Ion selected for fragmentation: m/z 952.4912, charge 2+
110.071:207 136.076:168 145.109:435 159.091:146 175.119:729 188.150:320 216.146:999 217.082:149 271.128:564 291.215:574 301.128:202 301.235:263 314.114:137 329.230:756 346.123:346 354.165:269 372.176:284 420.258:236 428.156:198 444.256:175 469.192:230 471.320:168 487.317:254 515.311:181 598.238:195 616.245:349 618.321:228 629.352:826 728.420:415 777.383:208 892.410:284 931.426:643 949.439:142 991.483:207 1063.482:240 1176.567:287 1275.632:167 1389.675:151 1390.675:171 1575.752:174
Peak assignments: 145.109 (whole tag), 159.091 (imm. W), 175.119 (y1), 188.150 (a1), 216.146 (b1), 301.128 (int. WN), 301.235 (a2), 329.230 (b2), 487.317 (a3), 515.311 (b3), 618.321 (y5), 629.352 (b4), 728.420 (b5), 931.426 (y7-18), 949.439 (y7), 1063.482 (y8), 1176.567 (y9), 1275.632 (y10), 1389.675 (y11), 1390.675 (y11 iso1), 1575.752 (y12)
Rank 1: [+144.1021]-AIWNVINW[+15.9949]ENVTER
Confidence: leaning
Measured neutral mass: 1902.968 Da

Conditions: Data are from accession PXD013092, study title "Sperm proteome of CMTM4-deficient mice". Sample from Mus musculus. Sample details: material: sperm; itraq mix: Cmtm4 knockout and wild type. Digested with trypsin. Analysis was carried out on Q Exactive.